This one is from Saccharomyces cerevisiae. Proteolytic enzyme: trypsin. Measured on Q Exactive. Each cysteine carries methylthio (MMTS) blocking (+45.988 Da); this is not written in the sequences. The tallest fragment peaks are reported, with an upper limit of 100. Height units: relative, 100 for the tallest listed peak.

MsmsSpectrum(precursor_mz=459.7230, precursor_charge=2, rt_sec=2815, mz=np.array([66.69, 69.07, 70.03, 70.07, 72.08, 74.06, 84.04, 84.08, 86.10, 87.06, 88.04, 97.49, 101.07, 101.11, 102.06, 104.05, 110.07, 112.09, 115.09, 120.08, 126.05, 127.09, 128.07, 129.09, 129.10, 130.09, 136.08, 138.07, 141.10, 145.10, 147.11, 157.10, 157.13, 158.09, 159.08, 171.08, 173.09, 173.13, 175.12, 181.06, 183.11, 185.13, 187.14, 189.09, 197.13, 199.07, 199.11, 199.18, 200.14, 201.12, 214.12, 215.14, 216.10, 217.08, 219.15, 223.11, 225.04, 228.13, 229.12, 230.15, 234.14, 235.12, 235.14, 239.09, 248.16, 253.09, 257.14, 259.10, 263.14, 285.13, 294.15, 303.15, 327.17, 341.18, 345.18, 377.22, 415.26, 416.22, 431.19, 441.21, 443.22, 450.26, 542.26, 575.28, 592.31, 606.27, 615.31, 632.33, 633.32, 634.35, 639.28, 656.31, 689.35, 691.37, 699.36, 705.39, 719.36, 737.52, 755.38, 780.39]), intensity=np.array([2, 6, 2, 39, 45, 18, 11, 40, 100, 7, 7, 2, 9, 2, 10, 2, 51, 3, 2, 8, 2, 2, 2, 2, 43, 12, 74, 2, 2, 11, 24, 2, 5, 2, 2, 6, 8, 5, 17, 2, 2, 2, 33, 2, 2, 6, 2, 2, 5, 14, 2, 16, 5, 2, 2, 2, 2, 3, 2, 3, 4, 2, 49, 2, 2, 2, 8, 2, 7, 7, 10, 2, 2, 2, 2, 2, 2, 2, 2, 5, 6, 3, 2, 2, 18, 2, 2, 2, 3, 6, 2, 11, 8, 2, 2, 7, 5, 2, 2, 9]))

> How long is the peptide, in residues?
7 residues in total.

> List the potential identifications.
YVNTFM(ox)K 0.99

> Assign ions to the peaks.
- y1, 147.11
- y2, 294.15
- y3, 441.21
- y4, 542.26
- y5, 656.31
- y6, 755.38
- b2, 263.14
- y1-18, 129.10
- y1-17, 130.09
- y2-64, 230.15
- y3-64, 377.22
- y5-64, 592.31
- y5-17, 639.28
- y6-64, 691.37
- a2, 235.14
- immonium V, 72.08
- immonium T, 74.06
- immonium K-17, 84.08
- immonium N, 87.06
- immonium K, 101.11
- immonium M, 104.05
- immonium F, 120.08
- immonium Y, 136.08

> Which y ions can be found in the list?
y1, y2, y3, y4, y5 and y6.

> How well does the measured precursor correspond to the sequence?
The calculated m/z is 459.7231, so the error is -0.3 ppm.

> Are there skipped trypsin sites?
None present.

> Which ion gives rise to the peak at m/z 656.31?
The annotation at m/z 656.31 is y5, which stands for the last 5 residues (NTFMK), charge 1+.